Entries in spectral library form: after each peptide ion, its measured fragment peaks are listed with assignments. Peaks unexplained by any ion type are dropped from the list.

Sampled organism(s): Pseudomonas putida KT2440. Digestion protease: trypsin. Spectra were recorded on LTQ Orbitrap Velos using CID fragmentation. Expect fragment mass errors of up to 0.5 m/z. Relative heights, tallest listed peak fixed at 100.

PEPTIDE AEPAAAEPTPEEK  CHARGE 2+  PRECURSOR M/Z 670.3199
422.17=7 b5-H2O
440.17=25 b5
570.04=100 y11(2+)
585.13=16 y5-H2O
634.81=75 y12(2+)
640.20=35 b7
700.27=36 y6
701.24=8 y6 M+1
829.42=11 y7
838.47=13 b9
900.28=25 y8
917.26=17 b10-H2O
918.18=11 b10-H2O M+1
1064.44=10 b11
1139.32=8 y11
Confidence: near certain, 99%

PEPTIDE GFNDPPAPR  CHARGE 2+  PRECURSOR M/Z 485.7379
175.17=10 y1
177.16=7 a2
205.09=12 b2
269.25=22 y5(2+)
272.13=31 y2
383.91=12 y7(2+)
434.22=42 b4
435.18=8 b4 M+1
440.39=20 y4
537.19=100 y5
538.16=26 y5 M+1
611.26=7 b6-NH3
652.41=8 y6
681.26=19 b7-H2O
699.31=10 b7
766.36=13 y7
Confidence: near certain, 99%

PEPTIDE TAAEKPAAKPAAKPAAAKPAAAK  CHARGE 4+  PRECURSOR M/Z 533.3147
173.05=6 b2
421.87=63 y14(3+)
448.44=16 y10(2+)
457.34=13 y5
501.40=6 b5
544.22=22 y18(3+)
558.86=11 b18(3+)
618.54=10 b13(2+)
632.08=75 y14(2+)
653.63=100 y21(3+)
656.54=9 y7
657.60=5 y7 M+1
662.21=12 b22(3+)
696.27=21 y15(2+)
727.57=7 y8
740.42=6 b8
815.74=25 y18(2+)
868.49=8 b9
895.54=18 y10
896.54=7 y10 M+1
Confidence: near certain, 99%